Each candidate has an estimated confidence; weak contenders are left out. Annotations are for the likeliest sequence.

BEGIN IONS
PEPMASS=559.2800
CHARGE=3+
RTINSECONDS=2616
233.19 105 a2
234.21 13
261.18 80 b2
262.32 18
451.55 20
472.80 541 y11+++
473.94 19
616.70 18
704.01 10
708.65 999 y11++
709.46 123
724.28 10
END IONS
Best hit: FLPSYQAVEYM(+15.99)RR, probability 60%
Precursor neutral mass: 1674.818 Da

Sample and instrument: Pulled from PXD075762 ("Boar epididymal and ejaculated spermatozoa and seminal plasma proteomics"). The sample was sourced from Sus scrofa domesticus. Sample details: strain: Pietrain; material: epididymal spermatozoa; health: mature fertile; fraction: gel band 17; extract: SDS extraction, SDS-PAGE in-gel tryptic digest. The digestion used trypsin. Tandem mass spectra were obtained on LTQ Orbitrap Velos by means of CID fragmentation. Fragment m/z values are accurate only to about 0.5.